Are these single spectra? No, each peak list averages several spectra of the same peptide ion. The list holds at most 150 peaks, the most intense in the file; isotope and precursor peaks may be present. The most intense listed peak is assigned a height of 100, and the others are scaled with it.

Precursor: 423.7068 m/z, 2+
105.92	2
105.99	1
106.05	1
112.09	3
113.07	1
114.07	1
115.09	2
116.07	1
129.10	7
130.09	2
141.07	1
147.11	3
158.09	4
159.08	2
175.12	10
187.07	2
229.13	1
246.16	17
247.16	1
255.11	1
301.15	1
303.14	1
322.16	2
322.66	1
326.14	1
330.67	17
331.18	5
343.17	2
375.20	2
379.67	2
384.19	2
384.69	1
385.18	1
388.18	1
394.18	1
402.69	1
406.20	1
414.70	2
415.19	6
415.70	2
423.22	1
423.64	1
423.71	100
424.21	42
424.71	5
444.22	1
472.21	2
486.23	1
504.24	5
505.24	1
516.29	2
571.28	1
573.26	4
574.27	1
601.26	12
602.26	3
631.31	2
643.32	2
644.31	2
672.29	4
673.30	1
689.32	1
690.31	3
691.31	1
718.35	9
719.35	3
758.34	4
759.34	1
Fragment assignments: 175.12 y1 +R, 246.16 y2 +A, 375.20 y3 +E, 504.24 y4 +E, 330.67 y5^2 +R, 388.18 y6^2 +D, 187.07 b2 +AD, 343.17 b3 +R, 472.21 b4 +E, 601.26 b5 +E, 672.29 b6 +A, 158.09 y1-NH3, 229.13 y2-NH3, 486.23 y4-H2O, 643.32 y5-NH3, 322.16 y5-NH3^2, 758.34 y6-NH3, 379.67 y6-NH3^2, 326.14 b3-NH3, 159.08 a2, 444.22 a4, 573.26 a5, 644.31 a6, 414.70 prec-H2O^2, 415.19 prec-NH3^2, 423.71 prec^2, 112.09 immonium R-NH3, 247.16 y2 13C, 322.66 y5-NH3^2 13C, 331.18 y5^2 13C, 415.70 prec-NH3^2 13C, 424.21 prec^2 13C, 424.71 prec^2 13C2, 505.24 y4 13C, 574.27 a5 13C, 602.26 b5 13C, 673.30 b6 13C, 759.34 y6-NH3 13C
Leading candidate: ADREEAR (prob. 99%)
Chemical formula: C32H55N13O14; Cleavages seen: 6 of 6; From protein: Translation initiation factor IF-2 (infB, P0A705); Residues whose order the peaks leave open: none

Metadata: Organism: Escherichia coli. The experiment used HCD for fragmentation.